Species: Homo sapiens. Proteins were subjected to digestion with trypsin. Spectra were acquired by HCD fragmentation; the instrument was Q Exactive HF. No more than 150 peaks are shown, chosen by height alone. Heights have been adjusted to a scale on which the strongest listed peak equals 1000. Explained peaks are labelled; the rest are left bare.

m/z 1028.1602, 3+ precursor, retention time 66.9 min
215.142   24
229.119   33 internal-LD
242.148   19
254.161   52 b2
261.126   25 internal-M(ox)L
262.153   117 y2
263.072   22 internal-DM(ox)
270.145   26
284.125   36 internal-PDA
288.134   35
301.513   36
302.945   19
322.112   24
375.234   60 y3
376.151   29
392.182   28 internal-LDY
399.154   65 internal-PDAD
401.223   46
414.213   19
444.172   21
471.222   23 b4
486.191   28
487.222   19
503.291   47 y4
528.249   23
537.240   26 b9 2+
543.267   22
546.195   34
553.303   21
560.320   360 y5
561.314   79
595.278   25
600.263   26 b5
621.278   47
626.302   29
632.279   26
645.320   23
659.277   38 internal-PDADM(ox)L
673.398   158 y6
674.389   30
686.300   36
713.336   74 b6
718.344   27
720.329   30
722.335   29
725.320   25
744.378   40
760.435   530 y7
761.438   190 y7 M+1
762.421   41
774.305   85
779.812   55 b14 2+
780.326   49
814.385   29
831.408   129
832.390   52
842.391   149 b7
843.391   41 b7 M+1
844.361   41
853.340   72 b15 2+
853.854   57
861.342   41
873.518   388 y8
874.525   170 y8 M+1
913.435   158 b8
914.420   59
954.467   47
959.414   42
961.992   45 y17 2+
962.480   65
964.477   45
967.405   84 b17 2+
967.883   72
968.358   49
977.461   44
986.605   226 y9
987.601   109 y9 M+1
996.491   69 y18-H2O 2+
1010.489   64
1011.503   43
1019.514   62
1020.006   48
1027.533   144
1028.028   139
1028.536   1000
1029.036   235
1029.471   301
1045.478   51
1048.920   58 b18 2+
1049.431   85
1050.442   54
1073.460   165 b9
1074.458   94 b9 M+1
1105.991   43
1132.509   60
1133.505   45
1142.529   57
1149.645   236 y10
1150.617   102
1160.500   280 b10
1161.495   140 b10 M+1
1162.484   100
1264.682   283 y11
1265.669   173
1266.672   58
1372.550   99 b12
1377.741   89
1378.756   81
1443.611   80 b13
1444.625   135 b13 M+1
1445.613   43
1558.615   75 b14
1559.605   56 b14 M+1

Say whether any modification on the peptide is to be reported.
The answer is yes: carbamidomethylation on C4, carbamidomethylation on C9 and oxidation on M15.

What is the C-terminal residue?
Arginine, i.e. R.

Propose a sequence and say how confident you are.
* RPGC(cam)ELEAC(cam)SPDADM(ox)LDYLLSLGQISR - 0.99

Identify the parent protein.
Protein FAM151A (FAM151A, Q8WW52), residues 38 to 64.

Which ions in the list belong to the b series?
b2, b4, b5, b6, b7, b8, b9, b10, b12, b13, b14, b15, b17 and b18.